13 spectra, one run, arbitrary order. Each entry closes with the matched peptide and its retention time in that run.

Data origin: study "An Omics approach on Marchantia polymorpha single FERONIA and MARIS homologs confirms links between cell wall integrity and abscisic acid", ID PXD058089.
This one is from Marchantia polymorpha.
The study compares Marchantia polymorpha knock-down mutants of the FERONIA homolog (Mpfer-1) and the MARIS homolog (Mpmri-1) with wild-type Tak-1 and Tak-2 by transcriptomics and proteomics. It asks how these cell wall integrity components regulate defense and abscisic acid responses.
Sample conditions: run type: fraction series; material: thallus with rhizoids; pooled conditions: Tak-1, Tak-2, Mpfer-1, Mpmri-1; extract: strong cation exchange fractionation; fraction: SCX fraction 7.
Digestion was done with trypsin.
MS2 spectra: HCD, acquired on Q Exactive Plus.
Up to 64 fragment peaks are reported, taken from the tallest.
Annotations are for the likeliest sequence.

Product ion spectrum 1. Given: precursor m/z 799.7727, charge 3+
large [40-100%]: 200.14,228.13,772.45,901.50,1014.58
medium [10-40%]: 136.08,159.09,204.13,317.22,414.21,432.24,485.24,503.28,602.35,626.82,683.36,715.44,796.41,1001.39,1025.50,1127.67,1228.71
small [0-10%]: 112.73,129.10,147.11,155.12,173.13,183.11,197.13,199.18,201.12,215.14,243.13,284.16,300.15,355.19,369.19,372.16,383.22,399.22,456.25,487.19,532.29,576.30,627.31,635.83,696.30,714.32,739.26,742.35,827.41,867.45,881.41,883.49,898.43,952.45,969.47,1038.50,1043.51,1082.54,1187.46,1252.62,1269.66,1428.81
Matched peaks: 129.10 -> y1-H2O; 147.11 -> y1; 159.09 -> immonium W; 173.13 -> int. SL-CO; 183.11 -> int. SL-H2O; 197.13 -> int. LT-H2O; 200.14 -> a2; 201.12 -> int. SL; 204.13 -> y2; 215.14 -> int. LT; 228.13 -> b2; 243.13 -> int. LE; 300.15 -> int. DLA; 317.22 -> y3; 372.16 -> int. WAN; 399.22 -> int. EGLV; 414.21 -> b3; 432.24 -> y4; 485.24 -> b4; 487.19 -> int. WAND; 503.28 -> y5; 602.35 -> y6; 696.30 -> b6-H2O; 714.32 -> b6; 715.44 -> y7; 772.45 -> y8; 827.41 -> b7; 881.41 -> b8-NH3; 883.49 -> y9-H2O; 898.43 -> b8; 901.50 -> y9; 952.45 -> b9-NH3; 969.47 -> b9; 1014.58 -> y10; 1038.50 -> b10-H2O; 1127.67 -> y11; 1228.71 -> y12; 1252.62 -> b12-H2O; 1428.81 -> y14
Interpretation: NIWANDLAASLTLLEGLVADLGK (confidence 99%)
Elution time: 105.5 minutes

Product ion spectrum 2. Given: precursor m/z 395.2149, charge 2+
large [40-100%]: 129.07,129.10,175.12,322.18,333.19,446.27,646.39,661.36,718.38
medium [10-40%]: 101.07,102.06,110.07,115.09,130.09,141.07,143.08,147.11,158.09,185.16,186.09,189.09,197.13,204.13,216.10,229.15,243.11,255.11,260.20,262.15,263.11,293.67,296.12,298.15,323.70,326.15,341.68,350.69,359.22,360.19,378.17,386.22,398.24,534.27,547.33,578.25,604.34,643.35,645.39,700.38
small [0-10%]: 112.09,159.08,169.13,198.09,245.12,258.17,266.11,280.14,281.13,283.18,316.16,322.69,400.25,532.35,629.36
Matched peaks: 101.07 -> a2; 112.09 -> immonium R-NH3; 129.07 -> b2; 141.07 -> int. GT-H2O; 158.09 -> a3; 159.08 -> int. GT; 175.12 -> y1; 186.09 -> b3; 198.09 -> int. GGT-H2O; 216.10 -> int. GGT; 243.11 -> b4; 245.12 -> y2-NH3; 262.15 -> y2; 293.67 -> y6-H2O^2; 316.16 -> y3-NH3; 322.18 -> y7-H2O^2; 326.15 -> b5-H2O; 333.19 -> y3; 350.69 -> y8-H2O^2; 446.27 -> y4; 604.34 -> y6; 643.35 -> y7-H2O; 661.36 -> y7; 700.38 -> y8-H2O; 718.38 -> y8
Interpretation: AGGGTIASR (confidence 99%)
Elution time: 6.7 minutes

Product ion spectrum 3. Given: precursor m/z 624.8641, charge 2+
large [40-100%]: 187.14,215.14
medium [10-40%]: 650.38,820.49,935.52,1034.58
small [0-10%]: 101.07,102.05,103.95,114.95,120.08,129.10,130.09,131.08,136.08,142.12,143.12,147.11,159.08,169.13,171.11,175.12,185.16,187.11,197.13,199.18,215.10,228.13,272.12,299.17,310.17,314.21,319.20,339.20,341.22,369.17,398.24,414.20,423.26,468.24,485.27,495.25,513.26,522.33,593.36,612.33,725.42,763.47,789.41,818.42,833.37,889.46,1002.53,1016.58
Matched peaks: 129.10 -> y1-H2O; 130.09 -> y1-NH3; 136.08 -> immonium Y; 143.12 -> int. GL-CO; 147.11 -> y1; 171.11 -> int. GL; 187.14 -> a2; 197.13 -> b2-H2O; 215.10 -> int. VD; 215.14 -> b2; 228.13 -> int. GLG; 272.12 -> int. VDG; 299.17 -> int. GLGA; 310.17 -> y2; 314.21 -> b3; 341.22 -> int. LGAV; 423.26 -> y3; 468.24 -> b5-H2O; 522.33 -> y4; 593.36 -> y5; 650.38 -> y6; 763.47 -> y7; 820.49 -> y8; 935.52 -> y9; 1016.58 -> y10-H2O; 1034.58 -> y10
Interpretation: TIVDGLGAVLYK (confidence 99%)
Elution time: 83.9 minutes

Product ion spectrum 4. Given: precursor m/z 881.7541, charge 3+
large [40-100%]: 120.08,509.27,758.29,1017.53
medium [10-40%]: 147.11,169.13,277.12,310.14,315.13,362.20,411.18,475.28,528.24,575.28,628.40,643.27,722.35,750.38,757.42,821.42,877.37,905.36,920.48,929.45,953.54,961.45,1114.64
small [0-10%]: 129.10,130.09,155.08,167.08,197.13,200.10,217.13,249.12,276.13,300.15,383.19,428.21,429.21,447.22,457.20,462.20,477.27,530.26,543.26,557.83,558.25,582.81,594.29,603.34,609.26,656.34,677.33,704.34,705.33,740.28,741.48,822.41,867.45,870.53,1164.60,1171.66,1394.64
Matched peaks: 120.08 -> immonium F; 129.10 -> y1-H2O; 130.09 -> y1-NH3; 147.11 -> y1; 169.13 -> int. PV-CO; 197.13 -> int. PV; 200.10 -> b2; 300.15 -> int. ADL; 310.14 -> int. PPD; 315.13 -> b3; 362.20 -> y3; 411.18 -> b4-NH3; 428.21 -> b4; 447.22 -> int. ADLF; 457.20 -> int. FPPD; 475.28 -> y4; 477.27 -> y9-CH4SO^2; 509.27 -> y9^2; 528.24 -> int. PPDFA; 543.26 -> int. PVAM[Oxidation]Q; 558.25 -> b5-NH3; 575.28 -> b5; 582.81 -> y10^2; 603.34 -> y5; 643.27 -> int. PPDFAD; 656.34 -> int. PVAM[Oxidation]QI; 704.34 -> b6-H2O; 705.33 -> b6-NH3; 722.35 -> b6; 750.38 -> y6; 757.42 -> y7-CH4SO; 821.42 -> y7; 920.48 -> y8; 929.45 -> y17-CH4SO^2; 953.54 -> y9-CH4SO; 961.45 -> y17^2; 1017.53 -> y9; 1164.60 -> y10
Interpretation: QADLFFPPDFADDFPVAM[Oxidation]QISQK (confidence 99%)
Elution time: 97.2 minutes

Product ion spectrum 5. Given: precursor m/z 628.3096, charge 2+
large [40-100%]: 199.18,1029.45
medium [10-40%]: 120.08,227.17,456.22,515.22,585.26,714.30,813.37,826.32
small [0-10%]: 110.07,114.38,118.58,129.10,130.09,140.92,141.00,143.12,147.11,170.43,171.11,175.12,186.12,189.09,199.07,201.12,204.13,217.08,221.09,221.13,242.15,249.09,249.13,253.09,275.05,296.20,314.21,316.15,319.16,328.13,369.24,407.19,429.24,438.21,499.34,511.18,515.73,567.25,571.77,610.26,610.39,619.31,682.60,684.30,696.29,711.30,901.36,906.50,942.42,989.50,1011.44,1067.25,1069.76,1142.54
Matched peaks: 110.07 -> immonium H; 129.10 -> y1-H2O; 130.09 -> y1-NH3; 147.11 -> y1; 186.12 -> y2-H2O; 189.09 -> int. SE-CO; 199.07 -> int. SE-H2O; 199.18 -> a2; 201.12 -> int. IS; 204.13 -> y2; 217.08 -> int. SE; 227.17 -> b2; 253.09 -> int. HD; 296.20 -> b3-H2O; 314.21 -> b3; 316.15 -> int. SEV; 319.16 -> y3; 407.19 -> y7^2; 429.24 -> int. ISEV; 438.21 -> y4-H2O; 456.22 -> y4; 511.18 -> int. EEHD; 515.22 -> y9^2; 567.25 -> y5-H2O; 571.77 -> y10^2; 585.26 -> y5; 619.31 -> precursor-H2O^2; 696.29 -> y6-H2O; 714.30 -> y6; 813.37 -> y7; 942.42 -> y8; 1011.44 -> y9-H2O; 1029.45 -> y9; 1142.54 -> y10
Interpretation: LISEVEEHDGK (confidence 99%)
Elution time: 30.4 minutes

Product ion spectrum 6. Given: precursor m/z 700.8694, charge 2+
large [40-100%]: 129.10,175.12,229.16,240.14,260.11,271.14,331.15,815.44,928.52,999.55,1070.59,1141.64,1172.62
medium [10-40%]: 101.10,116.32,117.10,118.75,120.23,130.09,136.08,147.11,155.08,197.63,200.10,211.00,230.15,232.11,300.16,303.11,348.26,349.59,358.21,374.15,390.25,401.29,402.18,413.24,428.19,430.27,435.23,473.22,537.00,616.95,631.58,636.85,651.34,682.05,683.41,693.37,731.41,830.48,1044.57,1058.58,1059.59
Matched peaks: 175.12 -> y1; 232.11 -> a2; 260.11 -> b2; 303.11 -> int. C[Carbamidomethyl]AA; 331.15 -> b3; 374.15 -> int. C[Carbamidomethyl]AAA; 390.25 -> y3; 402.18 -> b4; 473.22 -> b5; 651.34 -> y12^2; 815.44 -> y7; 928.52 -> y8; 999.55 -> y9; 1070.59 -> y10; 1141.64 -> y11
Interpretation: VC[Carbamidomethyl]AAALNPVDSKR (confidence 99%)
Elution time: 40.7 minutes

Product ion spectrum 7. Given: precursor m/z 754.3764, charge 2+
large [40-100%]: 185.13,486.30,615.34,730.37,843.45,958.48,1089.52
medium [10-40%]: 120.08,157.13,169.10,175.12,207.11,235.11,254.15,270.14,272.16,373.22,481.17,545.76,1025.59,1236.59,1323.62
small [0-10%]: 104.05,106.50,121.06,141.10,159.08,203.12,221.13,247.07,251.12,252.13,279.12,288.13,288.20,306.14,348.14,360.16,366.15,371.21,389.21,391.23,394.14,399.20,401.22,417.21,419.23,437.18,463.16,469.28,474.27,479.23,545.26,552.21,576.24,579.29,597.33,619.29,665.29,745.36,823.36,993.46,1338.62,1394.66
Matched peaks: 104.05 -> immonium M; 120.08 -> immonium F; 157.13 -> a2; 159.08 -> int. AS; 175.12 -> y1; 185.13 -> b2; 207.11 -> int. SF-CO; 235.11 -> int. SF; 247.07 -> int. MD; 251.12 -> int. FM-CO; 254.15 -> b3-H2O; 272.16 -> b3; 279.12 -> int. FM; 288.13 -> int. ASF-H2O; 288.20 -> y2; 306.14 -> int. ASF; 348.14 -> int. SFM-H2O; 360.16 -> int. MDI; 366.15 -> int. SFM; 391.23 -> a4; 394.14 -> int. FMD; 401.22 -> b4-H2O; 419.23 -> b4; 437.18 -> int. ASFM; 469.28 -> y4-NH3; 481.17 -> int. SFMD; 486.30 -> y4; 545.26 -> y9^2; 597.33 -> y5-H2O; 615.34 -> y5; 665.29 -> b6; 730.37 -> y6; 745.36 -> precursor-H2O^2; 843.45 -> y7; 958.48 -> y8; 1089.52 -> y9; 1236.59 -> y10; 1323.62 -> y11; 1394.66 -> y12
Interpretation: LASFMDIDEPTLR (confidence 99%)
Elution time: 83.7 minutes

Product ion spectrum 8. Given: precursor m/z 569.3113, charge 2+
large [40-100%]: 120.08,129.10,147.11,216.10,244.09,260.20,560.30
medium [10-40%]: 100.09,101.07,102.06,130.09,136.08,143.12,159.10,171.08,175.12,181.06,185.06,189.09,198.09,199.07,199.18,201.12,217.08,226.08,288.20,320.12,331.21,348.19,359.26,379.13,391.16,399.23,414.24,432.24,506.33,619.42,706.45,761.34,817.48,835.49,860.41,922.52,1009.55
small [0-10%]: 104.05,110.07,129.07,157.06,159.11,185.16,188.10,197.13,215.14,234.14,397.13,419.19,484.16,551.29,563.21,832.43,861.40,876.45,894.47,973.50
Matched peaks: 101.07 -> a1; 102.06 -> immonium E; 120.08 -> immonium F; 129.10 -> y1-H2O; 130.09 -> y1-NH3; 147.11 -> y1; 188.10 -> a2; 189.09 -> int. SE-CO; 198.09 -> b2-H2O; 199.07 -> b2-NH3; 201.12 -> int. SL; 216.10 -> b2; 217.08 -> int. SE; 260.20 -> y2; 348.19 -> int. SLF; 359.26 -> y3; 506.33 -> y4; 560.30 -> precursor-H2O^2; 619.42 -> y5; 706.45 -> y6; 761.34 -> b7-H2O; 817.48 -> y7-H2O; 835.49 -> y7; 860.41 -> b8-H2O; 861.40 -> b8-NH3; 922.52 -> y8; 973.50 -> b9-H2O; 1009.55 -> y9
Interpretation: QSSESLFVIK (confidence 99%)
Elution time: 70.2 minutes

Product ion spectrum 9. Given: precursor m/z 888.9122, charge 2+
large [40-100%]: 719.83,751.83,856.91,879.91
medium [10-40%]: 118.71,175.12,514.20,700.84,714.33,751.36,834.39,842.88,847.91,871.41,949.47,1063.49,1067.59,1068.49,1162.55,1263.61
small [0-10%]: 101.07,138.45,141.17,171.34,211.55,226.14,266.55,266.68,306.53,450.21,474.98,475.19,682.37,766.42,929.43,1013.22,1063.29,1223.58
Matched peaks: 175.12 -> y1; 450.21 -> b9^2; 514.20 -> b5; 700.84 -> y13^2; 714.33 -> b7; 751.36 -> y14^2; 856.91 -> precursor-CH4SO^2; 879.91 -> precursor-H2O^2; 949.47 -> y9; 1063.49 -> y10; 1162.55 -> y11; 1263.61 -> y12
Interpretation: M[Oxidation]GATHTVNASSESVVDR (confidence 99%)
Elution time: 30.6 minutes

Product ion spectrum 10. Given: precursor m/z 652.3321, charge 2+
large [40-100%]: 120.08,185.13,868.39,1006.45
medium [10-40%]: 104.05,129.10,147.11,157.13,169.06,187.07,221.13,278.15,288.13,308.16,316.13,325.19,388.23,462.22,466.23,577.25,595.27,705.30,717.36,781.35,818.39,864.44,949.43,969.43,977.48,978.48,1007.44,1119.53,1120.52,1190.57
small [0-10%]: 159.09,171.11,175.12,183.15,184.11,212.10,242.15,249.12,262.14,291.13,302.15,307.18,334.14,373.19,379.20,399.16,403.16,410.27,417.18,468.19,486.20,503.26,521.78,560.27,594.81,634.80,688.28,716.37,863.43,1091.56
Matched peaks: 104.05 -> immonium M; 129.10 -> y1-H2O; 147.11 -> y1; 157.13 -> a2; 185.13 -> b2; 242.15 -> int. ALG; 262.14 -> y2; 302.15 -> int. LGM; 373.19 -> int. MIQ; 462.22 -> y4; 560.27 -> y10^2; 577.25 -> y5; 688.28 -> y6-NH3; 705.30 -> y6; 818.39 -> y7; 949.43 -> y8; 1006.45 -> y9; 1119.53 -> y10; 1190.57 -> y11
Interpretation: IALGMIQDAEDK (confidence 99%)
Probably co-isolated: EGFTSWESTMK [z=2] - 187.07 -> b2; 278.15 -> y2; 334.14 -> b3; 379.20 -> y3; 466.23 -> y4; 781.35 -> y6; 868.39 -> y7; 969.43 -> y8
Elution time: 72.0 minutes

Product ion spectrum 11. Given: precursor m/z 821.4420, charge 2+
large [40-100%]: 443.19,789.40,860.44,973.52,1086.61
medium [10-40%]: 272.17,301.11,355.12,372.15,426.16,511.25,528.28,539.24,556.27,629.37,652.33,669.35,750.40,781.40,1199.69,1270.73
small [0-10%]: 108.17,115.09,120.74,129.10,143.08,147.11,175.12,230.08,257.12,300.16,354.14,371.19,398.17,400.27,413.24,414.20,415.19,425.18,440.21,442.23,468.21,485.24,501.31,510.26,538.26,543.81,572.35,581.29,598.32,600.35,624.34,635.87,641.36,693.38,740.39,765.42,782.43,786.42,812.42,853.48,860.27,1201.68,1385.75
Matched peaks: 115.09 -> a2; 143.08 -> b2; 175.12 -> y1; 230.08 -> int. ND; 257.12 -> b3; 272.17 -> y2; 300.16 -> int. DAI; 301.11 -> int. AND; 354.14 -> b4-H2O; 355.12 -> b4-NH3; 372.15 -> b4; 400.27 -> y3; 413.24 -> int. DAII; 414.20 -> int. NDAI; 415.19 -> a5; 425.18 -> b5-H2O; 426.16 -> b5-NH3; 443.19 -> b5; 501.31 -> y4; 528.28 -> a6; 538.26 -> b6-H2O; 539.24 -> b6-NH3; 543.81 -> y10^2; 556.27 -> b6; 572.35 -> y5; 600.35 -> y11^2; 629.37 -> y6; 635.87 -> y12^2; 641.36 -> a7; 652.33 -> b7-NH3; 669.35 -> b7; 693.38 -> y13^2; 750.40 -> y14^2; 765.42 -> b8-NH3; 789.40 -> y7; 853.48 -> b9; 860.44 -> y8; 973.52 -> y9; 1086.61 -> y10; 1199.69 -> y11; 1270.73 -> y12; 1385.75 -> y13
Interpretation: AANDAIILAC[Carbamidomethyl]GATKPR (confidence 99%)
Elution time: 57.1 minutes

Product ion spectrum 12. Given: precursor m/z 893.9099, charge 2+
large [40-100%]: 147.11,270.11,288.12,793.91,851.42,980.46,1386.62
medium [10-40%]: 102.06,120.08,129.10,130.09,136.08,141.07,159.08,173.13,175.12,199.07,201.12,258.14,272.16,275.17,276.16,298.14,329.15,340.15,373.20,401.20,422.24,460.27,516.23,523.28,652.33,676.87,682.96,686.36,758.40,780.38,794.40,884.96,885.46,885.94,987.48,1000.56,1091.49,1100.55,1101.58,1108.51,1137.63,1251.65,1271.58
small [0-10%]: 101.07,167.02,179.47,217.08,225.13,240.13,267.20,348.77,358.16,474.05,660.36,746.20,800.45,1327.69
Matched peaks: 101.07 -> immonium Q; 102.06 -> immonium E; 120.08 -> immonium F; 129.10 -> y1-H2O; 130.09 -> y1-NH3; 136.08 -> immonium Y; 141.07 -> b2-H2O; 147.11 -> y1; 159.08 -> b2; 199.07 -> int. SE-H2O; 217.08 -> int. SE; 258.14 -> y2-NH3; 270.11 -> b3-H2O; 275.17 -> y2; 288.12 -> b3; 340.15 -> int. EID-H2O; 358.16 -> int. EID; 373.20 -> a4; 401.20 -> b4; 422.24 -> y3; 516.23 -> b5; 523.28 -> y4; 652.33 -> y5; 780.38 -> y6; 851.42 -> y7; 980.46 -> y8; 1091.49 -> y9-NH3; 1108.51 -> y9; 1271.58 -> y10; 1386.62 -> y11
Interpretation: ASEIDYQEAQETFQK (confidence 99%)
Probably co-isolated: TVAYTNHTVLPEALEK [z=2] - 201.12 -> b2; 272.16 -> b3; 276.16 -> y2; 460.27 -> y4; 686.36 -> y6; 987.48 -> b9
Elution time: 65.3 minutes

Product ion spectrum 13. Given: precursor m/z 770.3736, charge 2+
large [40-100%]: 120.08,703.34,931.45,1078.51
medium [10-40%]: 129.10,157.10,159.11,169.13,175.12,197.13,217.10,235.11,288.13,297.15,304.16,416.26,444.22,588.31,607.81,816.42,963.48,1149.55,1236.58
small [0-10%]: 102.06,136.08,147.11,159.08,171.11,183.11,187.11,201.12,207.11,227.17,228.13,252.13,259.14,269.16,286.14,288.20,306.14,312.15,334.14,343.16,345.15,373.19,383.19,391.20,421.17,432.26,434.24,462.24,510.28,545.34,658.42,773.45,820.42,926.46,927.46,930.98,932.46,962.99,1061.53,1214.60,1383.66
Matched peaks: 120.08 -> immonium F; 129.10 -> a2; 157.10 -> b2; 159.08 -> int. SA; 175.12 -> y1; 207.11 -> int. FS-CO; 217.10 -> int. FS-H2O; 235.11 -> int. FS; 286.14 -> int. IDG; 288.13 -> int. FSA-H2O; 288.20 -> y2; 304.16 -> b3; 306.14 -> int. FSA; 334.14 -> int. AFD; 373.19 -> b4-H2O; 391.20 -> b4; 416.26 -> y4; 421.17 -> int. SAFD; 434.24 -> a5; 444.22 -> b5-H2O; 462.24 -> b5; 588.31 -> y6; 703.34 -> y7; 816.42 -> y8; 931.45 -> y9; 1078.51 -> y10; 1149.55 -> y11; 1236.58 -> y12; 1383.66 -> y13
Interpretation: GVFSAFDIDGDGALR (confidence 99%)
Elution time: 87.2 minutes